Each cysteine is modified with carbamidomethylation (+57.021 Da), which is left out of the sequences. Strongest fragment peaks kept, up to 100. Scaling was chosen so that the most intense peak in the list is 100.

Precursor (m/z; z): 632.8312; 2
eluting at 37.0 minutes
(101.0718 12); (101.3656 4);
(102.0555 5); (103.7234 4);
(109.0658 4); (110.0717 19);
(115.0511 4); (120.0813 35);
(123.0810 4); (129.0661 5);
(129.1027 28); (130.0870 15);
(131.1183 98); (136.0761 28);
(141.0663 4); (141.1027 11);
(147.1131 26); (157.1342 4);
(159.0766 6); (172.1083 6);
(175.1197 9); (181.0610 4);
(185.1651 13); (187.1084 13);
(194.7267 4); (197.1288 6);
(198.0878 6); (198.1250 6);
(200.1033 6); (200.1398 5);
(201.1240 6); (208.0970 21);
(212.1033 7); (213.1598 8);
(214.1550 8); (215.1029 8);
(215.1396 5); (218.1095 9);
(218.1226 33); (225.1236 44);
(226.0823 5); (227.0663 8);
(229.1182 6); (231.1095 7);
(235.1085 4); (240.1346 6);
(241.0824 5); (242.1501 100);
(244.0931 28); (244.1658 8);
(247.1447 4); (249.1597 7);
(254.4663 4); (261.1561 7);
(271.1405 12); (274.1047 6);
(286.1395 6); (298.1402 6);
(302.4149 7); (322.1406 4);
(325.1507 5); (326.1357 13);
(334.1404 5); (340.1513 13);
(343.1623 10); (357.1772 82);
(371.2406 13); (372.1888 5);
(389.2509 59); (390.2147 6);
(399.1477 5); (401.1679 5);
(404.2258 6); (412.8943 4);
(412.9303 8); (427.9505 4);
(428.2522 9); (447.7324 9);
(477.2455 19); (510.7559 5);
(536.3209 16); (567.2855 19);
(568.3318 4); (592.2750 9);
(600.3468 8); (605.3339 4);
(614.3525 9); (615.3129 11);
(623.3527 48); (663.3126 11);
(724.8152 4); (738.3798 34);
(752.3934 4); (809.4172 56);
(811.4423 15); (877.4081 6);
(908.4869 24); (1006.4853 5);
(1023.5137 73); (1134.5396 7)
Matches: {"LQDVADSFK(gg)K": "very high, 98%"}
PTMs: a diglycine remnant of ubiquitin on K9
Molecular formula: C55H89N15O19
Calculated mass: 1263.6459 Da
Intensity explained: 58%
Bond coverage: 8 of 9
Neutral mass: 1263.648 Da
Residues whose order the peaks leave open: L1-Q2
Marked peaks: b2+ (242.1501) | b3+ (357.1772) | y8+ (1023.5137) | y2+ (389.2509) | y6+ (809.4172) | y4+ (623.3527) | b2-NH3+ (225.1236) | imm F (120.0813) | y5+ (738.3798) | int. QD (244.0931) | y1-H2O+ (129.1027) | y1+ (147.1131) | y7+ (908.4869) | y9-H2O++ (567.2855) | int. SFK(gg) (477.2455) | y3+ (536.3209) | y1-NH3+ (130.0870) | y2-H2O+ (371.2406) | int. DV-CO (187.1084) | b3-NH3+ (340.1513) | imm Q (101.0718) | int. QDV (343.1623) | int. DSFK(gg) (592.2750) | int. DV (215.1029) | a2+ (214.1550) | y9-NH3+ (1134.5396) | int. DVA (286.1395) | int. FK(gg) (390.2147) | int. ADS (274.1047) | int. DVAD (401.1679) | y8-NH3+ (1006.4853) | int. SF (235.1085)

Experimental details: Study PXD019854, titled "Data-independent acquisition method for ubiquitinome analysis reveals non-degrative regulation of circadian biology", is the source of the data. Sample species: Homo sapiens. Conditions of this sample: strain: U2OS; material: cells; treatment: MG132 (proteasome inhibitor); dose: 10 µM; time: 4 h; medium: DMEM with 10% fetal bovine serum; extract: diGly (K-ε-GG) antibody enrichment; fraction: pool P1. Digestion: trypsin. Spectra were recorded on Q Exactive using HCD fragmentation.